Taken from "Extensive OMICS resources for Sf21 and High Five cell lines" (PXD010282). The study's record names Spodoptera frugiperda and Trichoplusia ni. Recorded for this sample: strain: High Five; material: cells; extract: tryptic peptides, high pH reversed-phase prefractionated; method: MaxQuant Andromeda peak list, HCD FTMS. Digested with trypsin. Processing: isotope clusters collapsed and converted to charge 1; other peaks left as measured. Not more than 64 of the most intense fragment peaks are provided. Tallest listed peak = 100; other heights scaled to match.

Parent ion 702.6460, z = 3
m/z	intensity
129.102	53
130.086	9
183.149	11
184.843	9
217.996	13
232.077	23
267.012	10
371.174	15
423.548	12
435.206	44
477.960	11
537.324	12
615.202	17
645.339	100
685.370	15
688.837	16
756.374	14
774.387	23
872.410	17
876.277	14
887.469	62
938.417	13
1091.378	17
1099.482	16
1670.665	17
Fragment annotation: y4 435.206; y6 +PI 645.339; y7 +E 774.387; y8 +L 887.469; y15²⁺ 872.410; b2 +AC[+57.0215] 232.077; b5 +MHD 615.202; b7 +C[+57.0215]T 876.277; b9 +SQ 1091.378; y1-H2O 129.102; y1-NH3 130.086; y7-H2O 756.374; int. PIC[+57.0215] 371.174
Plausible peptides:
* AC[+57.0215]MHDC[+57.0215]TSQKLEPIC[+57.0215]AGK, probability 99%
PTMs: carbamidomethylation on C2, carbamidomethylation on C6 and carbamidomethylation on C15
Explained intensity: 73%
Cleavages seen: 9 of 17